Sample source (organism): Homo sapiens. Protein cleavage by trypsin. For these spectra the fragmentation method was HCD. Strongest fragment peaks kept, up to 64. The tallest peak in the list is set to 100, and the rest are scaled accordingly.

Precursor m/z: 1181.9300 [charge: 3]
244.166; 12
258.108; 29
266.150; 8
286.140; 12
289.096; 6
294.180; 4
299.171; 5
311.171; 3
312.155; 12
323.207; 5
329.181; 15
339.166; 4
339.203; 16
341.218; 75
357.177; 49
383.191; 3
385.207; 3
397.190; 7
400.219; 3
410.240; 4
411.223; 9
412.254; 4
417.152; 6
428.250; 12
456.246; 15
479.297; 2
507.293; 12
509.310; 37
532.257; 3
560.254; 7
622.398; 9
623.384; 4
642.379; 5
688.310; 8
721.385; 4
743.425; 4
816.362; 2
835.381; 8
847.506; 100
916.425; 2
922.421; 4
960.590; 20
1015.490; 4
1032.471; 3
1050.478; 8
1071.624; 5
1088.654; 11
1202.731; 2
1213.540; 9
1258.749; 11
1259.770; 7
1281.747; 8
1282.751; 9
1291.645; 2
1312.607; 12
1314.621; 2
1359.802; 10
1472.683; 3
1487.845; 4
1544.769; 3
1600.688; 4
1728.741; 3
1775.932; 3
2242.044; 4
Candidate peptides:
  AGEVVPPAMYQ[Deamidated]FSQYVC[Carbamidomethyl]QQTGLQIPQLPAPPK (low)
  AGEVVPPAMYQFSQ[Deamidated]YVC[Carbamidomethyl]QQTGLQIPQLPAPPK (low)
Protein's organism: Homo sapiens
Fragment assignments (first sequence): 244.166: y2+ | 258.108: b3+ | 266.150: int(PPA) | 286.140: int(GEV) | 289.096: int(C[Carbamidomethyl]Q) | 294.180: int(VPP) | 299.171: int(GLQ) | 323.207: y3-H2O+ | 329.181: a4+ | 339.166: b4-H2O+ | 339.203: int(QIP) | 341.218: y3+ | 357.177: b4+ | 385.207: int(GEVV) | 397.190: int(PPAM) | 400.219: int(QTGL) | 410.240: int(QLPA) | 412.254: y4+ | 417.152: int(C[Carbamidomethyl]QQ) | 428.250: a5+ | 456.246: b5+ | 507.293: int(PQLPA) | 509.310: y5+ | 560.254: int(PPAMY) | 622.398: y6+ | 721.385: b8+ | 847.506: y8+ | 960.590: y9+ | 1015.490: b10+ | 1071.624: y10-NH3+ | 1088.654: y10+ | 1258.749: y12+ | 1359.802: y13+ | 1487.845: y14+ | 1544.769: y27++ | 1775.932: y16+